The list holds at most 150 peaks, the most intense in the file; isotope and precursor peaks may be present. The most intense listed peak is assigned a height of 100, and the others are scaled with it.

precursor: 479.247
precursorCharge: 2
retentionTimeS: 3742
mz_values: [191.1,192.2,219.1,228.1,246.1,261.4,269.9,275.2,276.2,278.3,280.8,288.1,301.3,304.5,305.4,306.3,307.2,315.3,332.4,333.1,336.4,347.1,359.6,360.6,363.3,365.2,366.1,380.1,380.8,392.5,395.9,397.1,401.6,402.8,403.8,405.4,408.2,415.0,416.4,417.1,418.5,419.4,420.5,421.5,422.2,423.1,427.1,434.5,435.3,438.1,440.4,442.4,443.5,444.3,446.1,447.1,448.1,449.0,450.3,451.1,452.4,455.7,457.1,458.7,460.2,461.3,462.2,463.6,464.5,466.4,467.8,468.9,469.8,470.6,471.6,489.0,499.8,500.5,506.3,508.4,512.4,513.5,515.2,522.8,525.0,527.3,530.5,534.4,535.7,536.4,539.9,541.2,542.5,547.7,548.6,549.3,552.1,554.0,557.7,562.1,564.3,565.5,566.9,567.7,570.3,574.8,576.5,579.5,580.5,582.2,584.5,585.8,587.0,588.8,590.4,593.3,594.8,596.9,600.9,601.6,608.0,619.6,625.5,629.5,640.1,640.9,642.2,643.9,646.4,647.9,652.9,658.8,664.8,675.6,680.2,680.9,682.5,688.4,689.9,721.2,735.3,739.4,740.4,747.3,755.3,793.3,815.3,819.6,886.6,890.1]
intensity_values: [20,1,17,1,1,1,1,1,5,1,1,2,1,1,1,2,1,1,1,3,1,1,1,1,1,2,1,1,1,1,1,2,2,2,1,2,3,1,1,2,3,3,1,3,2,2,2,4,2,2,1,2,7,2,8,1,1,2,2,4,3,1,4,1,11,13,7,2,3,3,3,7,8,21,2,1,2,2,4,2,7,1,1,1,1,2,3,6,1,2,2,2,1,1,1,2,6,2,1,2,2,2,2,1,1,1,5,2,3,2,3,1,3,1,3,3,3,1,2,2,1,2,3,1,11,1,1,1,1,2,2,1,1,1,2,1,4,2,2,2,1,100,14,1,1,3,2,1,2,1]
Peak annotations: 191.1 a2; 219.1 b2; 276.2 b3; 446.1 b5; 447.1 b5 isotope; 470.6 precursor-H2O^2; 512.4 y4; 513.5 y4 isotope; 593.3 b6; 625.5 y5; 682.5 y6; 739.4 y7; 740.4 y7 isotope; 793.3 b8-H2O; 886.6 y8
Best match: AFGGLFSMK, 99%
PTMs: none
Calculated monoisotopic mass: 956.4790 Da
Cleavages seen: 6 of 8
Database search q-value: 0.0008
Neutral mass: 956.479 Da

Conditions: Taxonomy: Magallana gigas. Sample details: material: gill mitochondria. Proteolysis was carried out with trypsin. Fragmentation mode: CID. MS2 resolution: low (0.5 m/z tolerance).